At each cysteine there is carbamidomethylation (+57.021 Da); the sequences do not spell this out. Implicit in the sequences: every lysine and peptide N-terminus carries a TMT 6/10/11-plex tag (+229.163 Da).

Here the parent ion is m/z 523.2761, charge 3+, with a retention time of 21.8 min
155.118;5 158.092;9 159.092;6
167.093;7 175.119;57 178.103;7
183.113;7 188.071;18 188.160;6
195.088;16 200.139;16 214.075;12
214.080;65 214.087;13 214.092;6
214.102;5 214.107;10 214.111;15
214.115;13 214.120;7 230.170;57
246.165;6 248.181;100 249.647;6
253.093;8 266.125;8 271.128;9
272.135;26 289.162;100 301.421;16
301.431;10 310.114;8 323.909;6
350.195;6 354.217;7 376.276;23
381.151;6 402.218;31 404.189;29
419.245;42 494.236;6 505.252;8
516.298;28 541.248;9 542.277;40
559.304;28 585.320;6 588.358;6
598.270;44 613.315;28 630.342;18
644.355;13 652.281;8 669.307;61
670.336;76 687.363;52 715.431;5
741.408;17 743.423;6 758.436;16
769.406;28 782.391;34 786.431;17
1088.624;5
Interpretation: GDR(cit)AGVLAGHDNR [90%]
PTMs: citrullination on R3 | Formula: C61[13C]4H107N22[15N]O22 | Monoisotopic mass: 1566.8066 Da | Precursor error: -0.1 ppm | Share of listed intensity explained: 61% | Bond coverage: 11 of 12 | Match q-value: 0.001 | Species: Mus musculus | Neutral mass: 1566.806 Da
Peak annotations:
mz,ion
289.16,y2
670.34,b5-NH3
669.31,y6
175.12,y1
230.17,tag ion
687.36,b5
598.27,y5
542.28,b3-NH3
782.39,y7
402.22,b2
404.19,y3
559.30,b3
613.32,b4-NH3
769.41,b6-NH3
272.14,y2-NH3
630.34,b4
786.43,b6
195.09,int GH
758.44,a6
158.09,y1-NH3
541.25,y4
271.13,y4(2+)
266.13,int AGH
310.11,int GHD
253.09,int HD
652.28,y6-NH3
167.09,int GH-CO
381.15,int AGHD

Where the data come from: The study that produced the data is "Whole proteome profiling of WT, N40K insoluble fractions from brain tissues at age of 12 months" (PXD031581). The sample comes from Mus musculus. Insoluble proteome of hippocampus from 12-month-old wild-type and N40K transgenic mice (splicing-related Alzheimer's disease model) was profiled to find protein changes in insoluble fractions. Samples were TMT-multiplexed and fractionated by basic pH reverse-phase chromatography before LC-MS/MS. The sample: run type: fraction series; material: hippocampus; time: 12 months of age; extract: RIPA-insoluble fraction (8 M urea, 2% SDS); tmt mix: wild type and N40K transgenic; fraction: 25. Digestion of the proteins employed trypsin. For these measurements the instrument was Q Exactive HF and fragmentation was done by HCD.